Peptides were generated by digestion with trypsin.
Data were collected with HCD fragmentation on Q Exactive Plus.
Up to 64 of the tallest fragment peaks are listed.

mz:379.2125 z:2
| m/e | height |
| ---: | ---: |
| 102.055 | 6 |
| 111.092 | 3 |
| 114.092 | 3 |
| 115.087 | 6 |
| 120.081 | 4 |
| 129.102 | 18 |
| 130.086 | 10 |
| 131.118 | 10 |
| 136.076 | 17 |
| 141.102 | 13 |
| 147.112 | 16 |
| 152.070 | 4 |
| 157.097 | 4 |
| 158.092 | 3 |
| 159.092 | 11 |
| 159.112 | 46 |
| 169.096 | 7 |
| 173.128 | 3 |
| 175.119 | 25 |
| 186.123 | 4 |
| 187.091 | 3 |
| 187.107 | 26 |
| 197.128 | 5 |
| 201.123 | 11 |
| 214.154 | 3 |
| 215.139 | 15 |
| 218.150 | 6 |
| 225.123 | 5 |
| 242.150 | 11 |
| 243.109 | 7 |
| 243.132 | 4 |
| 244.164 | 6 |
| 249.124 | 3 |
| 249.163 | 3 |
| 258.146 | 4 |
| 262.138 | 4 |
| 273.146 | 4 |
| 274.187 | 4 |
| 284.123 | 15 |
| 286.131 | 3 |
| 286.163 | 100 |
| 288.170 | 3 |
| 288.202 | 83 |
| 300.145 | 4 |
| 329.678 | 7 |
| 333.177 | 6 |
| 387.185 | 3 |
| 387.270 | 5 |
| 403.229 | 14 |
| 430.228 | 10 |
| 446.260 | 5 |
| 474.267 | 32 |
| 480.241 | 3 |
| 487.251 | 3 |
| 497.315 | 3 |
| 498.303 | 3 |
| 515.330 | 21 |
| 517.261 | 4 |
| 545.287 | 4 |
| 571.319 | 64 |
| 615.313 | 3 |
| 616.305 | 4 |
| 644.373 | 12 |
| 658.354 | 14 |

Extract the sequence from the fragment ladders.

Charge 2+ and m/z 379.2125 put the neutral mass of the precursor at 756.410 Da.

y series (read from the C-terminus; start 19.018, water plus a proton):
y1 175.119: +156.101 = R
y2 288.202: +113.083 = L/I
y3 403.229: +115.027 = D
y4 474.267: +71.038 = A
y5 571.319: +97.052 = P
y6 658.354: +87.035 = S
The gap from the last y ion to the whole peptide (MH+) is 99.06, which corresponds to V

Matched peptide: VSPADIR. Calculated mass: 756.413 Da. The ladders do not distinguish L from I.

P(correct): 0.99
Assigned peaks: 158.092 (y1-NH3); 159.112 (a2); 169.096 (b2-H2O); 175.119 (y1); 187.107 (b2); 284.123 (internal PAD); 286.163 (y5²⁺); 288.202 (y2); 329.678 (y6²⁺); 403.229 (y3); 474.267 (y4); 571.319 (y5); 658.354 (y6)